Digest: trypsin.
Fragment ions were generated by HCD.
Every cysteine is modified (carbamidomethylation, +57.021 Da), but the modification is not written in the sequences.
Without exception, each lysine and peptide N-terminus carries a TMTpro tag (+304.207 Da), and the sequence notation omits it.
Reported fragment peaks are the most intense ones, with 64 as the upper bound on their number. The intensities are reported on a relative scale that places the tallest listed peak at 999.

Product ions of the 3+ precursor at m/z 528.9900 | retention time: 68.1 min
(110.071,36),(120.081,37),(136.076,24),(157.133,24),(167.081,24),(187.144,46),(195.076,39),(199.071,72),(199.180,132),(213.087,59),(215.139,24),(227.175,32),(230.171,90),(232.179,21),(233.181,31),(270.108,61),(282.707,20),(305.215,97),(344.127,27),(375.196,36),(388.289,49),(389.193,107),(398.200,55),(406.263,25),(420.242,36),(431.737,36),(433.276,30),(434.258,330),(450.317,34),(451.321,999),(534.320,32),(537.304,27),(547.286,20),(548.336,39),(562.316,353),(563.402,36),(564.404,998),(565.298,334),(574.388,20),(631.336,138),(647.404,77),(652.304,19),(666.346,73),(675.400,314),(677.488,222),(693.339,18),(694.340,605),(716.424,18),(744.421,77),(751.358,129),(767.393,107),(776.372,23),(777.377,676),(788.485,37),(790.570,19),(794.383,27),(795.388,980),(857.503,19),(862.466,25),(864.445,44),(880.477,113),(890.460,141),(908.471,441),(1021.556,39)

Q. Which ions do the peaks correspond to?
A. 451.32 is y1; 564.40 is y2; 795.39 is b4; 777.38 is b4-H2O; 694.34 is b3; 908.47 is b5; 565.30 is b2; 434.26 is b1; 677.49 is y3; 890.46 is b5-H2O; 199.18 is internal-LI-CO; 880.48 is a5; 767.39 is a4; 305.22 is whole tag; 666.35 is a3; 187.14 is internal-TL-CO; 1021.56 is b6; 227.18 is internal-LI; 537.30 is a2; 406.26 is a1; 215.14 is internal-TL; 547.29 is b2-H2O; 282.71 is y2++; 790.57 is y4

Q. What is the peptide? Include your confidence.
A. EMETLILK
Reliability: 0.99
Competing matches: none